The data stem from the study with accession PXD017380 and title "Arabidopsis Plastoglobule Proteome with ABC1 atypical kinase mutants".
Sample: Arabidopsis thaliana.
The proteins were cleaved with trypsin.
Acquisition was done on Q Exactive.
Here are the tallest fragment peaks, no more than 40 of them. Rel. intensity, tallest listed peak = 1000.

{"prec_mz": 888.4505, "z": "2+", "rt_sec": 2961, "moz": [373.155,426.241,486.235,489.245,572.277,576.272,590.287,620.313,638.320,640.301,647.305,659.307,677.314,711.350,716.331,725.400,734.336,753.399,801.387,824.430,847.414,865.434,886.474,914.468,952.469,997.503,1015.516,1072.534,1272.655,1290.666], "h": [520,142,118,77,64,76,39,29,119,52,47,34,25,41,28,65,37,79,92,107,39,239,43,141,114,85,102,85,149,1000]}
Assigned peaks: y8 (865.434), y9 (952.469), y13 (1290.666), b3 (373.155), b4 (486.235), b6 (640.301), b7 (753.399), b8 (824.430), y8-H2O (847.414), y13-H2O (1272.655), a7 (725.400), internal-PDYLT (590.287), internal-PDYLTG (647.305)
Assignment: GEWLPGLASPDYLTGSL
Confidence in the match: probable
PTMs: none
Elemental formula: C82H122N18O26
Calculated mass: 1774.8778 Da
Taxon: Arabidopsis thaliana